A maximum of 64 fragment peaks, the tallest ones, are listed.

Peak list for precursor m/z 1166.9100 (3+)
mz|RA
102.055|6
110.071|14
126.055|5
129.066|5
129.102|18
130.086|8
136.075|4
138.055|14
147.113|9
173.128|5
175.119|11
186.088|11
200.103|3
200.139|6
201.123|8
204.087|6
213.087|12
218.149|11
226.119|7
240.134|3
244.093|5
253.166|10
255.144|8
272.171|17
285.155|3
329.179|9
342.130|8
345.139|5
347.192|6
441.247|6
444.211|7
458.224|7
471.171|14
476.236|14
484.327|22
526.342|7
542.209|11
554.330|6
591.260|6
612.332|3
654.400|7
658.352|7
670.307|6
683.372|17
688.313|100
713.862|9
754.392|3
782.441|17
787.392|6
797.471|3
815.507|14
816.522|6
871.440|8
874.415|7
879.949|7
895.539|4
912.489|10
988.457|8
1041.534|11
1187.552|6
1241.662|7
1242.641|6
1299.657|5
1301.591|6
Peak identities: 147.11 [y1 +K] | 218.15 [y2 +A] | 347.19 [y3 +E] | 476.24 [y4 +E] | 591.26 [y5 +D] | 688.31 [y6 +P] | 787.39 [y7 +V] | 874.42 [y8 +S] | 988.46 [y9 +N] | 1187.55 [y11 +AQ] | 1301.59 [y12 +N] | 526.34 [b4] | 654.40 [b5 +Q] | 912.49 [b7 +EE] | 1041.53 [b8 +E] | 1241.66 [b10 +SL] | 713.86 [b12 2+ +GQ] | 871.44 [b15 2+ +VTD] | 129.10 [y1-H2O] | 130.09 [y1-NH3] | 200.14 [y2-H2O] | 201.12 [y2-NH3] | 329.18 [y3-H2O] | 458.22 [y4-H2O] | 670.31 [y6-H2O] | 253.17 [b2-NH3] | 754.39 [b13-H2O 2+] | 186.09 [GQ internal] | 200.10 [AQ internal] | 213.09 [PD internal] | 244.09 [DQ internal] | 285.16 [GQV internal] | 342.13 [PDE internal] | 345.14 [TDQ internal] | 444.21 [QVTD internal] | 471.17 [PDEE internal] | 542.21 [PDEEA internal] | 102.06 [imm E]
Best candidate: LRQKQEEESLGQVTDQVEVNAQNSVPDEEAK with an M+1 precursor, strong, 90%
Molecular formula: C144H237N43O58 | Protein: Caldesmon (CALD1, Q05682) | Observed mass: 3497.708 Da (M+1 peak) | Residues the ladder does not order: L1-K4, S9-L10, G11-Q12, V13-D15, Q16-V19, A21-Q22

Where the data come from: Source species: Homo sapiens. Sample details: material: primary fibroblasts; treatment: untreated control; extract: cytoplasmic fraction; method: LC-MS/MS data-dependent, Q Exactive, label-free. The protease used was trypsin. Fragmented using HCD.